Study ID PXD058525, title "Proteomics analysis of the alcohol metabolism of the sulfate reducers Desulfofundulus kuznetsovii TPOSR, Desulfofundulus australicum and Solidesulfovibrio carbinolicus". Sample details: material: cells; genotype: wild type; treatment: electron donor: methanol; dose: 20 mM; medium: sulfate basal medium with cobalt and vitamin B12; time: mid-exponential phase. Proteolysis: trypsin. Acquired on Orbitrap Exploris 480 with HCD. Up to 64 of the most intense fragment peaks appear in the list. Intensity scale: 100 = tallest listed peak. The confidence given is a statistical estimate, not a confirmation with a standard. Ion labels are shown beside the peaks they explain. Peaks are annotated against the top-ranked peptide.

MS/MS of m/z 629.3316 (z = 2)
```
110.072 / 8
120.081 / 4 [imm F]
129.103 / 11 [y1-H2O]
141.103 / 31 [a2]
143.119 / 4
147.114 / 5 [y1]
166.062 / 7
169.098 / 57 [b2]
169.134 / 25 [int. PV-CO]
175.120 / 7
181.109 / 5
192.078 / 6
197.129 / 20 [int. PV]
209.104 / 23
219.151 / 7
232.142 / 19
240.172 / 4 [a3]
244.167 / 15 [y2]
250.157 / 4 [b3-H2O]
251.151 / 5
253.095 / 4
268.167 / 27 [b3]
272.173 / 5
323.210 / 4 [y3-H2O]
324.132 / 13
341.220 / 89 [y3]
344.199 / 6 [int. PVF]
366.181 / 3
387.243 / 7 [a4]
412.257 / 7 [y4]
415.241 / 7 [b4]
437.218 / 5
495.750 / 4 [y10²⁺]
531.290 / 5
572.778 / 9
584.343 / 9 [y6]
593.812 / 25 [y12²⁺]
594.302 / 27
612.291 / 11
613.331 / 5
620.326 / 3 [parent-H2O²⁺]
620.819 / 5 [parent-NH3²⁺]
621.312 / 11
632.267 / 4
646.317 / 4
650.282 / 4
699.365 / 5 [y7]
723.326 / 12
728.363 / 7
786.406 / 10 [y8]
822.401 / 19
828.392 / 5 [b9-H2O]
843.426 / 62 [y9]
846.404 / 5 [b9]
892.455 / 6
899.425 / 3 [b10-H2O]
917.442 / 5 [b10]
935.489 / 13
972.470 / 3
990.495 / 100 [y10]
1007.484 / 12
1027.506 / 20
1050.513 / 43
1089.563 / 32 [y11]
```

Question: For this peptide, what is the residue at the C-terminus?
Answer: Lysine, written K.

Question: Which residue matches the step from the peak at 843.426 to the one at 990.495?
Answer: That is a gap of 147.069, so it matches phenylalanine (F) (residue mass 147.068).

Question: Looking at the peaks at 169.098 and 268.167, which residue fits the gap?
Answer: Measured gap 99.069 versus residue mass 99.068: a match to valine (V).

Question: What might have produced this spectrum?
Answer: APVFGSDATAPPK
Probability: 0.99
Probably co-isolated: AHDIVNMTMAR, 2+, precursor 629.81. Ions: 175.120 is y1 | 209.104 is b2 | 324.132 is b3 | 437.218 is b4 | 822.401 is y7 | 935.489 is y8 | 1050.513 is y9